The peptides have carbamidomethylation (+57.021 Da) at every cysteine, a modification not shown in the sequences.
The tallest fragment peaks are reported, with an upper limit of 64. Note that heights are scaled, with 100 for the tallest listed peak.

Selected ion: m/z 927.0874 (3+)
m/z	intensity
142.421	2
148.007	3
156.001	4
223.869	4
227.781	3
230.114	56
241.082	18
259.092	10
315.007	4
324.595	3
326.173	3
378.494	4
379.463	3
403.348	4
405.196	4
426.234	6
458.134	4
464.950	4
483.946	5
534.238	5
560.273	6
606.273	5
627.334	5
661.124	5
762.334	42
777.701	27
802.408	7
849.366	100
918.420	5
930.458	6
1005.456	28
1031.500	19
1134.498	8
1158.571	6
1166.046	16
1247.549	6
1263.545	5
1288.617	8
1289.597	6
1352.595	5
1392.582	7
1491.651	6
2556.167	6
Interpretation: TQPVTFDEIQEVEEEGVSPMEEEK
Estimated confidence: confident
PTMs: none
Chemical formula: C118H183N27O48S
Calculated monoisotopic mass: 2778.2430 Da
Error: -0.9 ppm
Backbone bonds with an ion: 13 of 23
Observed mass: 2778.240 Da
Residues whose order the peaks leave open: T1-Q2, P3-V4, T5-E8, Q10-E11, G16-V17, P19-M20, E22-K24
Marked peaks: 849.37 [y7] | 230.11 [b2] | 762.33 [y6] | 1005.46 [y9] | 1031.50 [b9] | 241.08 [int(EE-H2O)] | 259.09 [int(EE)] | 1134.50 [y10] | 1392.58 [y12] | 426.23 [b4] | 560.27 [int(PVTFD)] | 1491.65 [y13] | 1263.55 [y11] | 918.42 [b8] | 534.24 [y4] | 405.20 [y3]

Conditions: organism=Mus musculus. The digesting enzyme was trypsin. Analysis was carried out on Q Exactive HF. Multiply charged fragments may be listed at their singly charged m/z, since the data were charge-deconvoluted.